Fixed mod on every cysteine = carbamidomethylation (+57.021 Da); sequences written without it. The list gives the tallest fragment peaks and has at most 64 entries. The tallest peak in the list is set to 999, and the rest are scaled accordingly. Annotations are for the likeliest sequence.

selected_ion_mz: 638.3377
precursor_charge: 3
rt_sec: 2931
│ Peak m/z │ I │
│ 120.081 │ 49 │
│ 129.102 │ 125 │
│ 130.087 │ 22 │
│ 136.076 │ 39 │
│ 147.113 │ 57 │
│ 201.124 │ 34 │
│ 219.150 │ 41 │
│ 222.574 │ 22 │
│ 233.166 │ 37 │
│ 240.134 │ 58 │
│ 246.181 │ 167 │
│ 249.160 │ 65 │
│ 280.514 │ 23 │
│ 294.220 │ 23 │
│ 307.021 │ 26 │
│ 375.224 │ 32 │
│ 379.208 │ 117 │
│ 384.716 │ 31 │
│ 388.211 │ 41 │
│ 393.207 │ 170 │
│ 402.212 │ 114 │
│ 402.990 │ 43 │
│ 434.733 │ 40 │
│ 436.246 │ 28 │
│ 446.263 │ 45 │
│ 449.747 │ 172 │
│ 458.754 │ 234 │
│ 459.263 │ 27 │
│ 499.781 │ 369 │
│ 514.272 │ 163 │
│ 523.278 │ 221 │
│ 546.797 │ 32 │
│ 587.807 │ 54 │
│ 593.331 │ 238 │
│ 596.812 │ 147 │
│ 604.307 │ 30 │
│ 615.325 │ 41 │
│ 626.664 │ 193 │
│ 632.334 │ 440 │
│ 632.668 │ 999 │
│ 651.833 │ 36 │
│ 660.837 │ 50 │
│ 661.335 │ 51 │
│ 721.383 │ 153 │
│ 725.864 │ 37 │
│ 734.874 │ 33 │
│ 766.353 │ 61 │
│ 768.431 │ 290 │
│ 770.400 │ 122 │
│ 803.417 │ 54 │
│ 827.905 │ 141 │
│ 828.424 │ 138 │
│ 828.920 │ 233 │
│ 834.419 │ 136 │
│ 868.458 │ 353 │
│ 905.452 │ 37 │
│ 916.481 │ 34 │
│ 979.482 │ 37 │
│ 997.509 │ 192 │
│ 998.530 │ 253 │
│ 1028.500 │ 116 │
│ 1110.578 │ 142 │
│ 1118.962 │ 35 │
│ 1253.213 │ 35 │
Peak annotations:
147.113,y1 +K
246.181,y2 +V
375.224,y3 +E
446.263,y4 +A
593.331,y5 +F
721.383,y6 +Q
868.458,y7 +F
434.733,y7²⁺
997.509,y8 +Q[Deamidated]
1110.578,y9 +L
828.424,y14²⁺
803.417,b7
402.212,b7²⁺
458.754,b8²⁺ +L
523.278,b9²⁺ +Q[Deamidated]
596.812,b10²⁺ +F
660.837,b11²⁺ +Q
834.419,b14²⁺ +FAE
129.102,y1-H2O
130.087,y1-NH3
979.482,y8-H2O
546.797,y9-H2O²⁺
240.134,b2-H2O
393.207,b7-H2O²⁺
449.747,b8-H2O²⁺
1028.500,b9-NH3
514.272,b9-H2O²⁺
587.807,b10-H2O²⁺
651.833,b11-H2O²⁺
725.864,b12-NH3²⁺
632.334,precursor-H2O³⁺
632.668,precursor-NH3³⁺
201.124,internal SI
120.081,imm F
661.335,b11²⁺ 13C
828.920,y14²⁺ 13C
Top hit: EKHAHSILQ[Deamidated]FQFAEVK
Posterior probability: 99%
Other candidates: none close
PTMs: deamidation on Q9 | Mass error: +3.6 ppm | Share of listed intensity explained: 71% | Source protein: Leucine-rich repeat flightless-interacting protein 1 (LRRFIP1, Q32MZ4) | Observed mass: 1911.991 Da | Order taken from the database: E1-K2, H3-I7

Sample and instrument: The sample is from Homo sapiens. enzyme=trypsin. Fragment ions were generated by HCD.